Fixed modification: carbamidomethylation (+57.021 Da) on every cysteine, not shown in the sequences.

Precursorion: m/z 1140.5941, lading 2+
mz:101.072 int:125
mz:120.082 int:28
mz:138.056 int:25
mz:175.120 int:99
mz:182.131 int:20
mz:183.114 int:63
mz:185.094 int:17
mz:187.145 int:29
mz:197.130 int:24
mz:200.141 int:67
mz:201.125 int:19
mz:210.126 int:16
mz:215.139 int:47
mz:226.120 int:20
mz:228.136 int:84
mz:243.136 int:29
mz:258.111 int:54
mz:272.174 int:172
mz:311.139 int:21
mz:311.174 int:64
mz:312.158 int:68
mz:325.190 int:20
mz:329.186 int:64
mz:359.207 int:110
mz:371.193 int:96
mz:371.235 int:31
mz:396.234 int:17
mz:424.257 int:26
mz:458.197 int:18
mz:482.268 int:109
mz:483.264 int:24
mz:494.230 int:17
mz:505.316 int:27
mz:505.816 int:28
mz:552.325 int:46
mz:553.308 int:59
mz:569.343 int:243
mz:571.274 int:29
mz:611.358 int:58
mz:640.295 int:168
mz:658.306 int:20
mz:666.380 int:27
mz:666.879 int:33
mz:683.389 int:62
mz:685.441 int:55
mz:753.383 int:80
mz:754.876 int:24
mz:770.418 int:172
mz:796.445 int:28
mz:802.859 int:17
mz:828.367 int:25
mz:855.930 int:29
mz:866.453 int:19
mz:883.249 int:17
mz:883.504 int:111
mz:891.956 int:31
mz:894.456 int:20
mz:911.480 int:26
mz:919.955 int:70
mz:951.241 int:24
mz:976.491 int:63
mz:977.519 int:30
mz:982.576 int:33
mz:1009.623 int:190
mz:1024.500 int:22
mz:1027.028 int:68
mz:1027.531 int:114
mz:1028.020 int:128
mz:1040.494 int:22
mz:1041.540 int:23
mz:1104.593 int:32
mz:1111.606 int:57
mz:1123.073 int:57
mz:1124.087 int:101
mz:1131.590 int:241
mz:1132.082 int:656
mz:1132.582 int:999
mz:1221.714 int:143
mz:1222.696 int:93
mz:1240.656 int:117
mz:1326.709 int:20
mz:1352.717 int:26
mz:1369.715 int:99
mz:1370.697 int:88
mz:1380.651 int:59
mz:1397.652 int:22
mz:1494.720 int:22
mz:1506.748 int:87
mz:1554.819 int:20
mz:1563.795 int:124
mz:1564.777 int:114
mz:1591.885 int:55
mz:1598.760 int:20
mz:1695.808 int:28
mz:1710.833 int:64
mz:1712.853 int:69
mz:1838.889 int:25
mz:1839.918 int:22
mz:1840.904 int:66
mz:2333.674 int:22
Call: QVTLGAFGHEEEVISNPLSPR
Confidence: 0.99
Formula: C100H158N28O33 | Mass error: +8.3 ppm | Cleavages seen: 17 of 20 | Protein's organism: Homo sapiens | Residues whose order the peaks leave open: Q1-V2, G5-A6, P17-L18
Marked peaks:
ion	m/z
a1	101.072
imm F	120.082
y1	175.120
int VT-H2O	183.114
int SP	185.094
int TL-CO	187.145
int TL-H2O	197.130
a2	200.141
int VT	201.125
b2-H2O	210.126
int TL	215.139
b2	228.136
y2	272.174
b3-H2O	311.174
b3-NH3	312.158
int NPL	325.190
b3	329.186
y3	359.207
b4-H2O	424.257
b5-NH3	482.268
b6-H2O	552.325
b6-NH3	553.308
y5	569.343
y6	683.389
y7-NH3	753.383
y7	770.418
y15++	855.930
y8	883.504
b9-NH3	894.456
b9	911.480
y17++	919.955
y18++	976.491
y9	982.576
y19++	1027.028
y19++ iso1	1027.531
y10	1111.606
parent-H2O++	1131.590
parent-NH3++	1132.082
parent-NH3++ iso1	1132.582
y11	1240.656
y12	1369.715
b13-NH3	1380.651
b13	1397.652
y13	1506.748
y14	1563.795
y15	1710.833
y17	1838.889

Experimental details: The specimen is from Homo sapiens. Recorded for this sample: method: Q Exactive, LC-MS/MS. Protein cleavage by trypsin. Spectra were acquired by HCD fragmentation.